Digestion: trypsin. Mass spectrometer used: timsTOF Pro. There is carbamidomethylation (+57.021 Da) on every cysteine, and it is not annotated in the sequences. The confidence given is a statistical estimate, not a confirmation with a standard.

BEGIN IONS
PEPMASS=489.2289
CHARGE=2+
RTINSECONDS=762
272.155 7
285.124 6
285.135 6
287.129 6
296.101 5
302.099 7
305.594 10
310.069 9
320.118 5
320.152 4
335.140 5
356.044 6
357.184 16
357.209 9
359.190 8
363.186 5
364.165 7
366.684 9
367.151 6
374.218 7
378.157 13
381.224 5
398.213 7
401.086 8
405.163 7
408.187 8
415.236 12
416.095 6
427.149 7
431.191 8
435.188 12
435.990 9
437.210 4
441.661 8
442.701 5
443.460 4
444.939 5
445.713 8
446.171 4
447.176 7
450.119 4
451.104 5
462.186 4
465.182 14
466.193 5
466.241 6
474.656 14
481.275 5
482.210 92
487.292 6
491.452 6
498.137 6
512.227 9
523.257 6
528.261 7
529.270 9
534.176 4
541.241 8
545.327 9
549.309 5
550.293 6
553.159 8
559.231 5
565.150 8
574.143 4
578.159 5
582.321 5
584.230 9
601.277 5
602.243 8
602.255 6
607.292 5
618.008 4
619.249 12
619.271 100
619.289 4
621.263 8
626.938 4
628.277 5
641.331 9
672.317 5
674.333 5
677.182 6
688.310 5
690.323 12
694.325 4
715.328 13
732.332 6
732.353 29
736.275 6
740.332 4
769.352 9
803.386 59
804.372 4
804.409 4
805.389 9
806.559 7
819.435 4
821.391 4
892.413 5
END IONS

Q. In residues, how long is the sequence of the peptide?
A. Length: 8 residues.

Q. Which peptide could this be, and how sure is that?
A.
  SSALHFCR - high, 99%

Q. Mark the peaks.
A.
619.27,y4
482.21,y3
803.39,y6
732.35,y5
465.18,y3-NH3
715.33,y5-NH3
366.68,y5++
359.19,b4
445.71,y7++
398.21,internal LHF
602.26,y4-NH3
335.14,y2
437.21,y7-NH3++

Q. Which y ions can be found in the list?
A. y2, y3, y4, y5, y6 and y7.